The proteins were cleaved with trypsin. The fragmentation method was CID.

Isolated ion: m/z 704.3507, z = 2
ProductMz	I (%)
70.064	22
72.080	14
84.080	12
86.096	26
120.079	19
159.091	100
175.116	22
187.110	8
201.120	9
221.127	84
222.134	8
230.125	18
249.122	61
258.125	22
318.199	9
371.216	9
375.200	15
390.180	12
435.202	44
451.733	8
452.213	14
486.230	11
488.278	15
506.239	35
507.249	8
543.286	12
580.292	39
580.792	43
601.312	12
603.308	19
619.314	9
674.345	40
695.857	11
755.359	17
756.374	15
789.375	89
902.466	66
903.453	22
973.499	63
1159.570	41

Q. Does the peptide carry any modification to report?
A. Negative.

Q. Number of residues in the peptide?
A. It has 12 residues.

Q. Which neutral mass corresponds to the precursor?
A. 1406.687 Da = 2 × (m/z − 1.00728).

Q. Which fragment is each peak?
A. y1 +R 175.116, y3 +AE 375.200, y4 +L 488.278, y5 +D 603.308, y6 +A 674.345, y7 +D 789.375, y8 +L 902.466, y8 2+ 451.733, y9 +A 973.499, y10 +W 1159.570, y10 2+ 580.292, b2 +TF 249.122, b3 +W 435.202, b4 +A 506.239, b5 +L 619.314, b5-H2O 601.312, a2 221.127, internal WA 258.125, imm(L/I) 86.096, imm(F) 120.079, imm(W) 159.091, y10 2+ isotope 580.792

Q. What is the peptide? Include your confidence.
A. {"TFWALDADLAER": "very strong, 99%"}

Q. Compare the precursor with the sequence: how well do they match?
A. Compared with the calculated m/z (704.3488), the error amounts to +2.7 ppm.

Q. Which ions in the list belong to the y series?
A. y1, y3, y4, y5, y6, y7, y8, y9 and y10.

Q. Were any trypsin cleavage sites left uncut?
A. None were missed.